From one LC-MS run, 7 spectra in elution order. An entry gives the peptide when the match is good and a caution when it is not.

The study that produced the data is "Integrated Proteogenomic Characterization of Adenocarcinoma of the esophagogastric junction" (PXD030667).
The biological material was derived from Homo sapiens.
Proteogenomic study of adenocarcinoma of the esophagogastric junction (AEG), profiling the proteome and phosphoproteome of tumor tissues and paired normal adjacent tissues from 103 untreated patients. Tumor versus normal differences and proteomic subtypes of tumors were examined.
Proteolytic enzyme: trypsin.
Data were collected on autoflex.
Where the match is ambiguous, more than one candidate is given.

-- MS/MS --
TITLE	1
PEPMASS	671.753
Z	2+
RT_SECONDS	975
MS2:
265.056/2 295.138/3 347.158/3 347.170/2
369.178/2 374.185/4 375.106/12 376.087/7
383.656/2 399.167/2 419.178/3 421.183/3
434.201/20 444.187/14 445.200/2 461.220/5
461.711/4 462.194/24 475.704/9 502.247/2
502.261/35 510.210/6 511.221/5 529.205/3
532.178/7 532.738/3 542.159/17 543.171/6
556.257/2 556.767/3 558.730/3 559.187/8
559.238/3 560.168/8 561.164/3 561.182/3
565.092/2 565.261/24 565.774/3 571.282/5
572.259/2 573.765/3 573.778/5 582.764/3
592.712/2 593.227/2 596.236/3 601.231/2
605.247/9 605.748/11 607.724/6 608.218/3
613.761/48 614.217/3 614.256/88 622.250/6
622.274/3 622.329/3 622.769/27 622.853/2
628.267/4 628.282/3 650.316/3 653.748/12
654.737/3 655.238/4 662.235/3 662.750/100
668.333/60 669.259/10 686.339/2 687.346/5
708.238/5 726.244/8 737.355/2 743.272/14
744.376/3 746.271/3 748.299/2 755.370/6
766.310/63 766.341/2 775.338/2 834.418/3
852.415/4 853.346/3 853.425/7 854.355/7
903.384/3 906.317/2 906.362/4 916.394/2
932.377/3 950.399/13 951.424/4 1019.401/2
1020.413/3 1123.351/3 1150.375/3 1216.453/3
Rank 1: QPS[Phospho]PSPS[Phospho]PTER
Match confidence: firm, 99%
Alternatives: none
Elemental formula: C49H81N15O25P2; Theoretical neutral mass: 1341.5003 Da; Cleavages seen: 6 of 10; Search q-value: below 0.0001; Protein: Protein PML (PML, P29590); Position in protein: 34-44; Residues whose order the peaks leave open: P2-S3, P8-R11
Fragment matches: int(PS[Phospho]) 265.056; b3-H3PO4 295.138; b3-H2O 375.106; b3-NH3 376.087; y6++ 383.656; y8++ 475.704; y4 502.261; y9-H3PO4++ 510.210; y10-H3PO4++ 558.730; b5-H2O 559.187; b5-NH3 560.168; y5-H3PO4 571.282; y10++ 607.724; precursor-H3PO4++ 622.769; precursor-H2O++ 662.750; y6-H3PO4 668.333; y5 669.259; b7-H3PO4 743.272; y6-H2O 748.299; y7-H3PO4 755.370; y6 766.310; y8-H3PO4 852.415; y7 853.346; y8-H2O 932.377; y8 950.399; y9-H3PO4 1019.401; b10-H2O 1150.375

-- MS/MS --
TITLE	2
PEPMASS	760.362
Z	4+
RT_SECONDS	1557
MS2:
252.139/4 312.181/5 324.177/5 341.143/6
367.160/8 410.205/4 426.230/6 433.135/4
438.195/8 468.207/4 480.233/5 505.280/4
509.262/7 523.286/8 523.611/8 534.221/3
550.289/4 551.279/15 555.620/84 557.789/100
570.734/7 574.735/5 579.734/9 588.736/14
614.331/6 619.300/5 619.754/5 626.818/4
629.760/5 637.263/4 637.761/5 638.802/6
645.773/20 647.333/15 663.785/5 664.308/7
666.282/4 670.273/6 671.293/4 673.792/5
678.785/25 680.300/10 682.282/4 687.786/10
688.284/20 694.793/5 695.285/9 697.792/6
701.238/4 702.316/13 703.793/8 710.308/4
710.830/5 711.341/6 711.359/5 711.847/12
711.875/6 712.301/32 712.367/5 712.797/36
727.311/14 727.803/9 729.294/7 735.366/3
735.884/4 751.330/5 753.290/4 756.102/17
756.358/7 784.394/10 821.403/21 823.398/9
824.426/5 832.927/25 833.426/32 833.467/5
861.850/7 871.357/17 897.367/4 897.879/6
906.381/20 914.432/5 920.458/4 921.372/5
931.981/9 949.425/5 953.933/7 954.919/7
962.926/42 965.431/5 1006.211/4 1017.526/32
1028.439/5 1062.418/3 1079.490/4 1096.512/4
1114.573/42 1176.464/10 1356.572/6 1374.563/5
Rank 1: NSQKHS[Phospho]PTSEPTPPGDALPPVSSPHTHR
Match confidence: fair, 75%
Alternatives: NS[Phospho]QKHSPTSEPTPPGDALPPVSSPHTHR (speculative, 15%)
Positional isomers that this scan does not fully resolve.
Protein: Epidermal growth factor receptor kinase substrate 8-like protein 2 (EPS8L2, Q9H6S3); Position in protein: 458-485
Fragment matches (top candidate): y2 312.181; y5++ 324.177; int(PGDA) 341.143; int(PPGD) 367.160; int(PPGDA) 438.195; y9++ 509.262; y4 550.289; int(PPGDAL) 551.279; y16+++ 555.620; y10++ 557.789; b10-H2O++ 579.734; b10++ 588.736; y11++ 614.331; b11++ 637.263; b11++ iso1 637.761; b12-H3PO4++ 638.802; y5 647.333; b6-H3PO4 664.308; b12-H2O++ 678.785; b12++ 687.786; b13-H2O++ 727.311; b13-NH3++ 727.803; y14++ 735.884; precursor-NH3++++ 756.102; precursor-NH3++++ iso1 756.358; y15++ 784.394; y7 821.403; y16-NH3++ 824.426; y16++ 832.927; y16++ iso1 833.426; b16-H2O++ 861.850; b17-H2O++ 897.367; b17-NH3++ 897.879; b17++ 906.381; y8 920.458; y18++ 931.981; b18-H2O++ 953.933; b18++ 962.926; y9 1017.526; y10 1114.573; b10 1176.464; b12-H2O 1356.572; b12 1374.563

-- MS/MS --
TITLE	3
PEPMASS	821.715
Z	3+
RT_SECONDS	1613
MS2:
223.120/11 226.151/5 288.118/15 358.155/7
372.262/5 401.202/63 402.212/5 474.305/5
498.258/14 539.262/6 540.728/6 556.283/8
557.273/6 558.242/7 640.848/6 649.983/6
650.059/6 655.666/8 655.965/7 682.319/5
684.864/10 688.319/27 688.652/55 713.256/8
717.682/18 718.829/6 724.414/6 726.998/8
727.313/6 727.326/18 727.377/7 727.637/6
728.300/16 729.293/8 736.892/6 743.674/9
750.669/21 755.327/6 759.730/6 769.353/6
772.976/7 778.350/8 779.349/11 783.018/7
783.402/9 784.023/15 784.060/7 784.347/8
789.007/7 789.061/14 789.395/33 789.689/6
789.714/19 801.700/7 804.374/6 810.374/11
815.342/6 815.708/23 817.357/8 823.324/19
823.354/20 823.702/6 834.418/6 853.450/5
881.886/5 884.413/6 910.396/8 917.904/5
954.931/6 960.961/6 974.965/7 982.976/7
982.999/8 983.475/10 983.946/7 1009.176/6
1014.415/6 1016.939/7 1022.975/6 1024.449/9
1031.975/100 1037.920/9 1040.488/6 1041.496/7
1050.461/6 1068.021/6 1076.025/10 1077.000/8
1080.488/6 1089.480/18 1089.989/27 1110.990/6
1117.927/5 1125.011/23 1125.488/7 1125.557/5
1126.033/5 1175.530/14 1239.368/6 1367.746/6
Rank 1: LTADPGGSS[Phospho]ETSSQVLENHTKPK
Match confidence: speculative, 25%
Alternatives: LTADPGGSSETS[Phospho]SQVLENHTKPK (speculative, 25%); LTADPGGS[Phospho]SETSSQVLENHTKPK (speculative, 25%); LTADPGGSSET[Phospho]SSQVLENHTKPK (speculative, 15%)
Positional isomers that this scan does not fully resolve.
Protein: DNA repair protein complementing XP-C cells (XPC, Q01831); Position in protein: 339-361
Fragment matches (top candidate): int(TAD) 288.118; y3 372.262; b4 401.202; b5 498.258; y11++ 640.848; y6 724.414; y22+++ 784.023; precursor-H3PO4+++ 789.061; precursor-H3PO4+++ iso1 789.395; precursor-H2O+++ 815.708; y7 853.450; y16-NH3++ 917.904; y17++ 954.931; y19-H3PO4++ 982.976; y19-H3PO4++ iso1 983.475; y19-H2O++ 1022.975; y19++ 1031.975; b20-NH3++ 1037.920; y20-H3PO4++ 1040.488; y21-H3PO4++ 1076.025; y20-H2O++ 1080.488; y20++ 1089.480; y20++ iso1 1089.989; y21++ 1125.011; y22++ 1175.530; y12 1367.746

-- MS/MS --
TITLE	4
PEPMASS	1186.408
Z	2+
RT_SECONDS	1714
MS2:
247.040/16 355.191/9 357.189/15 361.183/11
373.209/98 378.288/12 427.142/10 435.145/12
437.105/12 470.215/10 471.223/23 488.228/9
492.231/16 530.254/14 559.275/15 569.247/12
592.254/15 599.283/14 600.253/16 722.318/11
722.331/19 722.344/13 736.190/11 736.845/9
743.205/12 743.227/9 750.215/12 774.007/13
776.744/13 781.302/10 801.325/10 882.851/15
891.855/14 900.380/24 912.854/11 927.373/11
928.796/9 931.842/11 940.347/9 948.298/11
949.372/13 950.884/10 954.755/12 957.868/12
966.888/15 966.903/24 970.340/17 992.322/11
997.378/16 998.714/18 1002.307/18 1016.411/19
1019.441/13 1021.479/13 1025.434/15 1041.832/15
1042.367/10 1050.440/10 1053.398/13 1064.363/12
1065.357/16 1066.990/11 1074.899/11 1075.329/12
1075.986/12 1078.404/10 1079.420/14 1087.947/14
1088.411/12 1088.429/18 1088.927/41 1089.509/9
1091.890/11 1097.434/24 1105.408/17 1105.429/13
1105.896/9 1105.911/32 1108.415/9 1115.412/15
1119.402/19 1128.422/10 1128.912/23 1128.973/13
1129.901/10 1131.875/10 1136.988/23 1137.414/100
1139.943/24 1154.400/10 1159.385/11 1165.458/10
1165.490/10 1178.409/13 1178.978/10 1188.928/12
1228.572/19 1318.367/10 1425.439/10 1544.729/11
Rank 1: M[Oxidation]DDDSYS[Phospho]HHS[Phospho]GLEYADPEK
Match confidence: speculative, 35%
Alternatives: M[Oxidation]DDDSY[Phospho]SHHS[Phospho]GLEYADPEK (speculative, 25%); M[Oxidation]DDDSY[Phospho]S[Phospho]HHSGLEYADPEK (speculative, 15%); M[Oxidation]DDDS[Phospho]YSHHS[Phospho]GLEYADPEK (speculative, 5%); none of these (speculative, 20%)
Positional isomers that this scan does not fully resolve.
Fragment matches (top candidate): y3-H2O 355.191; y3 373.209; y4 488.228; y5 559.275; y6 722.331; b6 743.227; b13-H3PO4++ 776.744; y15-NH3++ 931.842; y15++ 940.347; y9 1021.479; b18-H3PO4++ 1064.363; precursor-H3PO4++ 1137.414; precursor-CH4SO++ 1154.400

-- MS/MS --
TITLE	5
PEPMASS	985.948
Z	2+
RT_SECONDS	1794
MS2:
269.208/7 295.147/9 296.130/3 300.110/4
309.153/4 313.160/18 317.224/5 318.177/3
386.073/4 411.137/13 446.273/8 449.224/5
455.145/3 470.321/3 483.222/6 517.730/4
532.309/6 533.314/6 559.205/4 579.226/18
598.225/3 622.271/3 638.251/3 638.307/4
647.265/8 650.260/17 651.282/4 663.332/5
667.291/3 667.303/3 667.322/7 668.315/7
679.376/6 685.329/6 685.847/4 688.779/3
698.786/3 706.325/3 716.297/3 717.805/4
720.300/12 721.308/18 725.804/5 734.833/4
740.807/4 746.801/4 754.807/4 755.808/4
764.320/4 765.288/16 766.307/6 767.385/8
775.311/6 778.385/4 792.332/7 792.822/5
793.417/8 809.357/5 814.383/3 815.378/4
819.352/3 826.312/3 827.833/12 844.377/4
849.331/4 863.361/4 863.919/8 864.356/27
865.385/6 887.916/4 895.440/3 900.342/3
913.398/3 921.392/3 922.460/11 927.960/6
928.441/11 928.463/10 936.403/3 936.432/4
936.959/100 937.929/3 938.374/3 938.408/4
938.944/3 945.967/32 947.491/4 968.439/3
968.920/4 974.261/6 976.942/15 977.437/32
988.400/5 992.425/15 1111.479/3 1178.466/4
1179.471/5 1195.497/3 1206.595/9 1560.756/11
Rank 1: RSS[Phospho]PAADVQGENFSGAAVK
Match confidence: good, 90%
Alternatives: RS[Phospho]SPAADVQGENFSGAAVK (speculative, 5%)
Positional isomers that this scan does not fully resolve.
Elemental formula: C79H128N25O32P; Theoretical neutral mass: 1969.8895 Da; Cleavages seen: 13 of 18; Protein: Isoform 3 of Leukocyte immunoglobulin-like receptor subfamily B member 4 (LILRB4, Q8NHJ6-3); Position in protein: 317-335; Residues whose order the peaks leave open: R1-S3, P4-A5, S14-G15, V18-K19
Fragment matches (top candidate): b3-H3PO4 313.160; b3 411.137; y6 532.309; b5 579.226; a6 622.271; b12-NH3++ 638.251; b6 650.260; b7-H3PO4 667.322; y7 679.376; b13++ 720.300; b14-H2O++ 754.807; b7 765.288; b15++ 792.332; y8 793.417; b17-H3PO4++ 814.383; b16++ 827.833; b17++ 863.361; b18-H3PO4++ 863.919; b8 864.356; y9 922.460; precursor-H3PO4++ 936.959; precursor-H2O++ 976.942; precursor-NH3++ 977.437; b9 992.425; b11 1178.466; b11 iso1 1179.471; y12 1206.595; y16 1560.756

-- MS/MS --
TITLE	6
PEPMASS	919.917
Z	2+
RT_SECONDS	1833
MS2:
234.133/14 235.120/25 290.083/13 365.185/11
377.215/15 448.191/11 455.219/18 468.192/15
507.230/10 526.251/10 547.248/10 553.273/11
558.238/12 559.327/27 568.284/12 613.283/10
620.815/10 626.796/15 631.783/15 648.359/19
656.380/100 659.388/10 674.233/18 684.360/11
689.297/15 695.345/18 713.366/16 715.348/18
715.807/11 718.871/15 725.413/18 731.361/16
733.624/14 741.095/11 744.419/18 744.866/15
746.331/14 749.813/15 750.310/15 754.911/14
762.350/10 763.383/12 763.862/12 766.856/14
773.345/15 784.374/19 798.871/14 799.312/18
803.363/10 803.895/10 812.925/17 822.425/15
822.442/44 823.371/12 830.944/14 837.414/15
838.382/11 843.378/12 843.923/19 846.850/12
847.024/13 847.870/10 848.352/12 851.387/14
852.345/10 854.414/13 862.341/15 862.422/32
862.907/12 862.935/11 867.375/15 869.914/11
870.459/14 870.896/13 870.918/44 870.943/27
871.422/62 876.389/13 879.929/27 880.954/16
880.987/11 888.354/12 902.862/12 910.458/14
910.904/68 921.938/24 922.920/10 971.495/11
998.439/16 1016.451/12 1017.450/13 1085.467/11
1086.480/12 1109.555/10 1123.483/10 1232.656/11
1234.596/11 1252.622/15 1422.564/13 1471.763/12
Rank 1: HPTGNS[Phospho]ITKS[Phospho]PPLMAK
Match confidence: good, 90%
Alternatives: HPTGNSIT[Phospho]KS[Phospho]PPLMAK (speculative, 5%)
Positional isomers that this scan does not fully resolve.
Elemental formula: C73H125N21O28P2S; Theoretical neutral mass: 1837.8199 Da; Cleavages seen: 10 of 15; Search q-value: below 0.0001; Protein: DENN domain-containing protein 4C (DENND4C, Q5VZ89); Position in protein: 732-747; Residues whose order the peaks leave open: T3-N5, I7-T8, L13-A15
Fragment matches (top candidate): b2 235.120; b5 507.230; y5 559.327; y6 656.380; b6 674.233; b12++ 689.297; y7-H3PO4 725.413; b14-H3PO4++ 762.350; y7 823.371; b15++ 846.850; y15++ 851.387; precursor-H3PO4++ 870.918; precursor-H3PO4++ iso1 871.422; b8 888.354; precursor-H2O++ 910.904; b9-H2O 998.439; b9 1016.451; b9 iso1 1017.450; b10-H3PO4 1085.467

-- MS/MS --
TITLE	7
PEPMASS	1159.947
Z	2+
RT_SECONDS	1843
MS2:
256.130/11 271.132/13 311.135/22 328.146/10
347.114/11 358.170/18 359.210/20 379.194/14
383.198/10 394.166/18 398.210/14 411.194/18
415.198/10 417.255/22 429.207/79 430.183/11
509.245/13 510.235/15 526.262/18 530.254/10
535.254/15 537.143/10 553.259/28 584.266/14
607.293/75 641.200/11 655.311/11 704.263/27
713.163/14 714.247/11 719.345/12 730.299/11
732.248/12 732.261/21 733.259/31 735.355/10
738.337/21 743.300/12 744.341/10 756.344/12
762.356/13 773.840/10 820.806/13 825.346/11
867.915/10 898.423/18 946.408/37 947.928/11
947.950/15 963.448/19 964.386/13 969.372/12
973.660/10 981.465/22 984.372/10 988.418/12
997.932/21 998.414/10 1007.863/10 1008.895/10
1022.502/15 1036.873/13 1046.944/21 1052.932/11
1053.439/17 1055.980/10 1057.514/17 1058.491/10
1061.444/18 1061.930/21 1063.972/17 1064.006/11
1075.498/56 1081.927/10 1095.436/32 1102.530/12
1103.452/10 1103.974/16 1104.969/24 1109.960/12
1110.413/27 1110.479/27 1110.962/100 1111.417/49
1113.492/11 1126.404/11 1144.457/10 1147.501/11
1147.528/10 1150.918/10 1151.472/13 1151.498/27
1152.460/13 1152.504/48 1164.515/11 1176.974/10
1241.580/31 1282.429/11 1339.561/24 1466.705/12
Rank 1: YGGDSDHPS[Phospho]DGETSVQPMMTK
Match confidence: good, 85%
Alternatives: none of these (speculative, 15%)
Elemental formula: C91H140N25O40PS2; Theoretical neutral mass: 2317.8868 Da; Cleavages seen: 6 of 20; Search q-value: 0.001; Protein: Microprocessor complex subunit DGCR8 (DGCR8, Q8WYQ5); Position in protein: 267-287; Residues whose order the peaks leave open: Y1-H7, P8-E12, T13-V15, M19-K21
Fragment matches: y3 379.194; y4 510.235; y5 607.293; a7 704.263; b7-H2O 714.247; b7 732.261; y6 735.355; y9 1022.502; precursor-H3PO4++ 1110.962